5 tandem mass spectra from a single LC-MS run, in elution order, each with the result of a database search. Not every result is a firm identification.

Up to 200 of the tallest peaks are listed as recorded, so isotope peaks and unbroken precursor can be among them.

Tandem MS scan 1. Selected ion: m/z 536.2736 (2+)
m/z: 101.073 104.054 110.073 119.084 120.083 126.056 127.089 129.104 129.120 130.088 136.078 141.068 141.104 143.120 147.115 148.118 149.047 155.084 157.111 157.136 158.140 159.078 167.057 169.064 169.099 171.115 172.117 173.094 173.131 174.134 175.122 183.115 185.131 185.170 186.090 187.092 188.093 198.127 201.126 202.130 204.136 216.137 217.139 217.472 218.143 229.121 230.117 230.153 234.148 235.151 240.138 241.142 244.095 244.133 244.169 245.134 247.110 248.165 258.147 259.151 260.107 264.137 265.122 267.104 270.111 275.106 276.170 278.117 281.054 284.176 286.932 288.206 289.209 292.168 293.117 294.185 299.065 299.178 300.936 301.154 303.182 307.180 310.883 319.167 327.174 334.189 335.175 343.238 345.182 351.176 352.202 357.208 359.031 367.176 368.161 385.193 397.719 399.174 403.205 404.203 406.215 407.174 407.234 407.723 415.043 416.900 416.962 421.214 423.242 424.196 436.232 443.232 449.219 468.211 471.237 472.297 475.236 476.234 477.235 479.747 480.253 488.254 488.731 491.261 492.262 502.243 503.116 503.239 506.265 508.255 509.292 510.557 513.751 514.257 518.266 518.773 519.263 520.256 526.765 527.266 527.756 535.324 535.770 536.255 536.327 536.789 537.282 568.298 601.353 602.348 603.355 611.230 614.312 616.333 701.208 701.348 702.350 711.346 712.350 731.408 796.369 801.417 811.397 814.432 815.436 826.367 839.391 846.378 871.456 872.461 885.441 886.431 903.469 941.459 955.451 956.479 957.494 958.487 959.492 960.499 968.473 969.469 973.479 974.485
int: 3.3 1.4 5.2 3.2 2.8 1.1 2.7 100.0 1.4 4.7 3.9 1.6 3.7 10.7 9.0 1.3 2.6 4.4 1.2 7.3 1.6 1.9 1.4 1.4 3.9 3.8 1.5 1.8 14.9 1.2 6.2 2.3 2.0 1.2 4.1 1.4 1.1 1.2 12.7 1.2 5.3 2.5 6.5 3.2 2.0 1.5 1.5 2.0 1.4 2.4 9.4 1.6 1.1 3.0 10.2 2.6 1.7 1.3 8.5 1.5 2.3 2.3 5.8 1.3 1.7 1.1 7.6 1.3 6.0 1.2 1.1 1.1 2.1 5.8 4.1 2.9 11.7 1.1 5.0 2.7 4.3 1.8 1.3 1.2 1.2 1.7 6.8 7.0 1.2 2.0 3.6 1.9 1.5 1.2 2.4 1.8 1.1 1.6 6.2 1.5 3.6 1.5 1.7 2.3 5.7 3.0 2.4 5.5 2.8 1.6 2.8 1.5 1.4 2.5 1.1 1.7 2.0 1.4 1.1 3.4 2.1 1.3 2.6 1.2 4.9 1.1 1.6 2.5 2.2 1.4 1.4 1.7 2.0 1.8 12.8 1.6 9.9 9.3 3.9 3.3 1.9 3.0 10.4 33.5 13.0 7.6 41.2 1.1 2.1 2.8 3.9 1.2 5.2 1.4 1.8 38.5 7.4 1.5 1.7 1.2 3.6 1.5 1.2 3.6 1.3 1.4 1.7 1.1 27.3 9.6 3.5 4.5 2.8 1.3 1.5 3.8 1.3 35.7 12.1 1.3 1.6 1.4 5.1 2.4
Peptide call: no reliable match

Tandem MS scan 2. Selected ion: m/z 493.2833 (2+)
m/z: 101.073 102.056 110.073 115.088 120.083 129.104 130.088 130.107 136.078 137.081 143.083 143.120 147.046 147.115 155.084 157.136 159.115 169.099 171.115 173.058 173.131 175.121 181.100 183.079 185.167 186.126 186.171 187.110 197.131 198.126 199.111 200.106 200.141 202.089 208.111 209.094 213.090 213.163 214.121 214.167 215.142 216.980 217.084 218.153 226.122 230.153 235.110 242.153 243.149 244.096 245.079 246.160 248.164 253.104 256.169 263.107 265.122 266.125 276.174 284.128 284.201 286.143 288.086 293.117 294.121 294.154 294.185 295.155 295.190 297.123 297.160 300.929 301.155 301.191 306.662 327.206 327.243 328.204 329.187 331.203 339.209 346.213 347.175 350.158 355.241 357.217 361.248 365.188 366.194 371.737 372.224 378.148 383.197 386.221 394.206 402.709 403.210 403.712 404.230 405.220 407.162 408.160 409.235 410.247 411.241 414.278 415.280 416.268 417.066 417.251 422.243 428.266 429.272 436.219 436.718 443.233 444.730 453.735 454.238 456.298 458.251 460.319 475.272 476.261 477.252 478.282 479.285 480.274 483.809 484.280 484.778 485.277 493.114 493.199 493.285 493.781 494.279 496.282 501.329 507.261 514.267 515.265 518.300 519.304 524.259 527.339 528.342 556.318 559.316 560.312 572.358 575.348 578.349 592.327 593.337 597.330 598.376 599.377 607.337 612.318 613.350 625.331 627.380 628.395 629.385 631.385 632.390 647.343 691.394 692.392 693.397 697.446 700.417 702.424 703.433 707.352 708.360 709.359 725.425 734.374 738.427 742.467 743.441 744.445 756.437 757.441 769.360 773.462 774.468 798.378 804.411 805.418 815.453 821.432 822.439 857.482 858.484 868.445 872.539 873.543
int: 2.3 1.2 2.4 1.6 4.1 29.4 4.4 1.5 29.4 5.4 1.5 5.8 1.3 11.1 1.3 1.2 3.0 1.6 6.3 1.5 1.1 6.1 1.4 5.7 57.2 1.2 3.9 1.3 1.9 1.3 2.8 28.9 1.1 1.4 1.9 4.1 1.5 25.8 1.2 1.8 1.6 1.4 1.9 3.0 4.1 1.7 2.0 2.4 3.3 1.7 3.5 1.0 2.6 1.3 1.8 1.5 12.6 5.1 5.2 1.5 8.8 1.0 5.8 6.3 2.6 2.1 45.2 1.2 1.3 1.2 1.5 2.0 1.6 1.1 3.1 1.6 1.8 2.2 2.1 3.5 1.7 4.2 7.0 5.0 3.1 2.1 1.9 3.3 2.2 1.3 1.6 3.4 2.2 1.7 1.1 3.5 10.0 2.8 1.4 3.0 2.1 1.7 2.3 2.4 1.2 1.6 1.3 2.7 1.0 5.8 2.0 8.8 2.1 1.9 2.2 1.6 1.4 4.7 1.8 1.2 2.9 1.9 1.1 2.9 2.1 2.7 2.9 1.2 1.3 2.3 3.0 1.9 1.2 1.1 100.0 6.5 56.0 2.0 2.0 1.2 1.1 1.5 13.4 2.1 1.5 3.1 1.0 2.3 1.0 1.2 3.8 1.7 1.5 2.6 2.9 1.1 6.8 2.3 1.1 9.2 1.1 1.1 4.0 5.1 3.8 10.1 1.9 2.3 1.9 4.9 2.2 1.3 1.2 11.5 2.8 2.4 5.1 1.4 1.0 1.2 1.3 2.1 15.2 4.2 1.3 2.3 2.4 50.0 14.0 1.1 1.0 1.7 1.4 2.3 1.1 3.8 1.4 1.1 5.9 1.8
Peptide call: no confident match

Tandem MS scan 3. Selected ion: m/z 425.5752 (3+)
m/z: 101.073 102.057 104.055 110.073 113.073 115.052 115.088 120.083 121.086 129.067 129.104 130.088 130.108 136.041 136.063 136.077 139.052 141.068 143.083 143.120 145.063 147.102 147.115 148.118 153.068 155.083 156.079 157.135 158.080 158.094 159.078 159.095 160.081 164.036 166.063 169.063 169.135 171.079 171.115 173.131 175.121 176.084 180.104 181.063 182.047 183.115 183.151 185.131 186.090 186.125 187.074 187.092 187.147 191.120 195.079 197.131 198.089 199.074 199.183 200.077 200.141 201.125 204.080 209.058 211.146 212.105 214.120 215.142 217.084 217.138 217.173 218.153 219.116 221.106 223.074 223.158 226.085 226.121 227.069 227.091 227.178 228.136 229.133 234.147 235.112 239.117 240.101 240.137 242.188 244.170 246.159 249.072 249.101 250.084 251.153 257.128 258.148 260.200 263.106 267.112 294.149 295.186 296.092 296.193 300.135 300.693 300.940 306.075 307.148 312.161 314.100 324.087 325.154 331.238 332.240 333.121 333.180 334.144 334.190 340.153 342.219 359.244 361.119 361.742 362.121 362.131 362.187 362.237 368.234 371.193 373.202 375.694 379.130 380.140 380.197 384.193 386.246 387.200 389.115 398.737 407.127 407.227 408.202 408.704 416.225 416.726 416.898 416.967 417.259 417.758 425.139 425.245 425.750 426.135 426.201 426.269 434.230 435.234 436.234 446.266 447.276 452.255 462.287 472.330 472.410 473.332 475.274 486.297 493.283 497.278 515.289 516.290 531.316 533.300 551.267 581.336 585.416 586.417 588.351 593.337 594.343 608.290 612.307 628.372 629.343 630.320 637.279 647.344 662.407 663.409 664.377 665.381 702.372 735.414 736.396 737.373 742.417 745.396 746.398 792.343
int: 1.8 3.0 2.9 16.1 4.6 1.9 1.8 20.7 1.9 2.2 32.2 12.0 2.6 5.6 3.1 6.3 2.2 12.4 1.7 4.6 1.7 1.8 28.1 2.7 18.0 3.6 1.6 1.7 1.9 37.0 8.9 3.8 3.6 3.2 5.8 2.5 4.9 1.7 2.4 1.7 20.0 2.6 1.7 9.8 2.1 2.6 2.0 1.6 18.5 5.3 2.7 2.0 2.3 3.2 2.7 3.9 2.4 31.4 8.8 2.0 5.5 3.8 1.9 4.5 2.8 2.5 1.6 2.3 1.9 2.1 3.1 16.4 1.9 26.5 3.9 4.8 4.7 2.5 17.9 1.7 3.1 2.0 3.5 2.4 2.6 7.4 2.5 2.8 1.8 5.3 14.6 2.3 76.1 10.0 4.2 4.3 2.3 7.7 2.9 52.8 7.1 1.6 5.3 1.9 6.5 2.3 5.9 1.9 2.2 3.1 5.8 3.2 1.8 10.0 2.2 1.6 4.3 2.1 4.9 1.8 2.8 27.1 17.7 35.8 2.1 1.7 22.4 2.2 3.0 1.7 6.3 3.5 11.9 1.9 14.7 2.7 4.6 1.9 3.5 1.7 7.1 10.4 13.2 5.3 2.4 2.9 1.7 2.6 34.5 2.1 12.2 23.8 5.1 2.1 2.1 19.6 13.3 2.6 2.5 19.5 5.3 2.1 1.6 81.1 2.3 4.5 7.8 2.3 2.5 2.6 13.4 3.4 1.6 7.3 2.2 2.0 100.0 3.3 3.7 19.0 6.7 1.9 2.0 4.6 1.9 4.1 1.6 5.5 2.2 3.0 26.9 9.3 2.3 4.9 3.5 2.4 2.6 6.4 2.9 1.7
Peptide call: SGKIEINVTDAK
Probability correct: 0.90
Other possibilities: none in contention
Molecular formula: C54H95N15O20; Error: +12.5 ppm; Share of listed intensity explained: 12%; Backbone bonds with an ion: 9 of 11
Ion assignments:
mz,ion
147.115,y1 +K
218.153,y2 +A
333.180,y3 +D
434.230,y4 +T
533.300,y5 +V
647.344,y6 +N
145.063,b2 +SG
386.246,b4 +KI
515.289,b5 +E
258.148,b5²⁺
628.372,b6 +I
742.417,b7 +N
129.104,y1-H2O
130.088,y1-NH3
200.141,y2-H2O
201.125,y2-NH3
630.320,y6-NH3
368.234,b4-H2O
497.278,b5-H2O
102.057,imm E
130.108,y1-H2O isotope
148.118,y1 isotope
435.234,y4 isotope
516.290,b5 isotope
Probable co-eluting peptide: EHILLAR (2+, m/z 426.26): y1 175.121, y2 246.159, b2 267.112, y3 359.244, b3 380.197, y4 472.330, b4 493.283, y5 585.416

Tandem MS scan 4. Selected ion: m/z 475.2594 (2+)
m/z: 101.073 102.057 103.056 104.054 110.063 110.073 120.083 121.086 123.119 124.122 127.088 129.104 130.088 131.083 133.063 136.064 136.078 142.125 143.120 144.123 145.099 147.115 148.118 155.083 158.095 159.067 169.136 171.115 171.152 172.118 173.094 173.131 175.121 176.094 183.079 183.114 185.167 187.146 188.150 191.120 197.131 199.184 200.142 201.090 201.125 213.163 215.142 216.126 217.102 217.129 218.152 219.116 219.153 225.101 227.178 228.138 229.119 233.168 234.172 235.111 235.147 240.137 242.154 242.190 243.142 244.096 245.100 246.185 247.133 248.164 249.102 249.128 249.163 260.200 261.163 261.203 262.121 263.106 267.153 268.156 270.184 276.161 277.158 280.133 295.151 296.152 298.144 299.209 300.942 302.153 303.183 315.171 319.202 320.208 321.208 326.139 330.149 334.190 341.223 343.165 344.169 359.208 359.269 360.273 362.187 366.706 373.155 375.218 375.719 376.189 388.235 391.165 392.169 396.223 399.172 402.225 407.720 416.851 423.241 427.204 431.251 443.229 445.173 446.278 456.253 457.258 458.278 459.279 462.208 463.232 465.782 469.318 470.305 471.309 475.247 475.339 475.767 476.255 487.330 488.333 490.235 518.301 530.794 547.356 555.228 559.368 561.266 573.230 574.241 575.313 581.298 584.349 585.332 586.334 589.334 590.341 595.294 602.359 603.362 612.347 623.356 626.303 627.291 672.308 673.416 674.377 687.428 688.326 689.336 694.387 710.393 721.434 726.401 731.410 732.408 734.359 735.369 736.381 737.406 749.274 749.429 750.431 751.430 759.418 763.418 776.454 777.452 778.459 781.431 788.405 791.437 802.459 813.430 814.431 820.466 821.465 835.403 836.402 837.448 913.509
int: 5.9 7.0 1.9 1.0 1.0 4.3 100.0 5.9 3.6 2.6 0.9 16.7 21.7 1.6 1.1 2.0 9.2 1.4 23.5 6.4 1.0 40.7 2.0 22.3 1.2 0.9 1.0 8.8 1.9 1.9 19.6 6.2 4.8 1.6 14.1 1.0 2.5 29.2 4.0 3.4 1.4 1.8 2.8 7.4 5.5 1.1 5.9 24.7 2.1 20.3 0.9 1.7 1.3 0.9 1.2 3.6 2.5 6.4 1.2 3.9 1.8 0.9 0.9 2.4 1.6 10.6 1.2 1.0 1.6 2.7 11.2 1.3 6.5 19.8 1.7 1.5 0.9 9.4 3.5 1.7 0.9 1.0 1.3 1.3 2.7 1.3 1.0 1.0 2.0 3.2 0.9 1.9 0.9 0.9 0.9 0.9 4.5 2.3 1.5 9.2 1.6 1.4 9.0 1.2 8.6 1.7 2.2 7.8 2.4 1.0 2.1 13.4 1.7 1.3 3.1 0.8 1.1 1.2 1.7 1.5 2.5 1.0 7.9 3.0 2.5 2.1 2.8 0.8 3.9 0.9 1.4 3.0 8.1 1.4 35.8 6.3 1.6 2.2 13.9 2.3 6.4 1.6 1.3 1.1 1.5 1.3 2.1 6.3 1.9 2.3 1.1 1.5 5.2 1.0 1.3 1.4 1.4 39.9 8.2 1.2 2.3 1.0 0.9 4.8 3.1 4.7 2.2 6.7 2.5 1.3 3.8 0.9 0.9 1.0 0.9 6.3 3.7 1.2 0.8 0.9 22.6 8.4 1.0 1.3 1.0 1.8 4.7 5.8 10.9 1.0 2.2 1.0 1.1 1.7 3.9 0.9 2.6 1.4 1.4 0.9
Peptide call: EAFDQVIK
Probability correct: 0.99
Other possibilities: none in contention
Molecular formula: C43H68N10O14; Error: +13.3 ppm; Share of listed intensity explained: 51%; Backbone bonds with an ion: 7 of 7
Ion assignments:
mz,ion
147.115,y1 +K
260.200,y2 +I
359.269,y3 +V
487.330,y4 +Q
602.359,y5 +D
749.429,y6 +F
375.218,y6²⁺
820.466,y7 +A
201.090,b2 +EA
129.104,y1-H2O
130.088,y1-NH3
242.190,y2-H2O
469.318,y4-H2O
470.305,y4-NH3
584.349,y5-H2O
585.332,y5-NH3
366.706,y6-NH3²⁺
802.459,y7-H2O
402.225,y7-NH3²⁺
183.079,b2-H2O
330.149,b3-H2O
445.173,b4-H2O
672.308,b6-H2O
102.057,a1
173.094,a2
185.167,int. VI-CO
191.120,int. AF-CO
200.142,int. QV-CO
213.163,int. VI
219.116,int. AF
228.138,int. QV
235.111,int. FD-CO
244.096,int. DQ
263.106,int. FD
341.223,int. QVI
343.165,int. DQV
391.165,int. FDQ
456.253,int. DQVI
490.235,int. FDQV
101.073,imm Q
120.083,imm F
121.086,imm F isotope
148.118,y1 isotope
245.100,int. DQ isotope
261.203,y2 isotope
344.169,int. DQV isotope
360.273,y3 isotope
375.719,y6²⁺ isotope
392.169,int. FDQ isotope
471.309,y4-NH3 isotope
488.333,y4 isotope
586.334,y5-NH3 isotope
603.362,y5 isotope
750.431,y6 isotope
751.430,y6 2nd isotope
821.465,y7 isotope

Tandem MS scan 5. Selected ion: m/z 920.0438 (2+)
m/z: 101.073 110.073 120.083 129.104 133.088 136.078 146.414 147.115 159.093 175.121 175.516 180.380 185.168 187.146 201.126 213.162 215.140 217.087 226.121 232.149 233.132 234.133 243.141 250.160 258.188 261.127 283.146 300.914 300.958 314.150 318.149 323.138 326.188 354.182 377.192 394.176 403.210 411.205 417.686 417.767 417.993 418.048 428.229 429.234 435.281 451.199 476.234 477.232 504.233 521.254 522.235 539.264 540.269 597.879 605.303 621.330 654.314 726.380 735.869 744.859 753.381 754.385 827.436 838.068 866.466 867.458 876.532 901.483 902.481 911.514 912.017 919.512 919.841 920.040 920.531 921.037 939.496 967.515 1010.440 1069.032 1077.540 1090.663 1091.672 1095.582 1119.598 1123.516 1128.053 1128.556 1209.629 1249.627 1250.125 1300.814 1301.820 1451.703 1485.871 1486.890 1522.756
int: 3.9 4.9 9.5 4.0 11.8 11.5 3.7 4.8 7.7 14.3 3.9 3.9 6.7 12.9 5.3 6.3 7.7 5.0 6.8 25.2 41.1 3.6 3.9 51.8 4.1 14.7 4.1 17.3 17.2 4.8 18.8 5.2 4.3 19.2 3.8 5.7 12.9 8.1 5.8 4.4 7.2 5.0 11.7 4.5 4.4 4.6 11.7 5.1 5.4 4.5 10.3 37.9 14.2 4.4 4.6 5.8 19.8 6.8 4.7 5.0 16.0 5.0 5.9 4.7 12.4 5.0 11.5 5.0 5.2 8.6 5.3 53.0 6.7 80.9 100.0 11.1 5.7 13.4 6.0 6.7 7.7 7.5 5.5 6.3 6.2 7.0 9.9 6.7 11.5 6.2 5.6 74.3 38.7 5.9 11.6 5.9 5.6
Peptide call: no reliable match

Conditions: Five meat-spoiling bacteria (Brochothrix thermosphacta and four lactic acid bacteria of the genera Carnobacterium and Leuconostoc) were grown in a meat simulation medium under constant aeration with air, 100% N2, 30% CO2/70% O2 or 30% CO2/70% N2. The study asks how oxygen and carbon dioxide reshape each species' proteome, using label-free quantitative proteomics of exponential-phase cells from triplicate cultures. Recorded for this sample: material: bacterial cells; medium: meat simulation medium; time: exponential growth phase. The digest was prepared with trypsin. The instrument was Q Exactive HF-X, and the fragmentation method was HCD.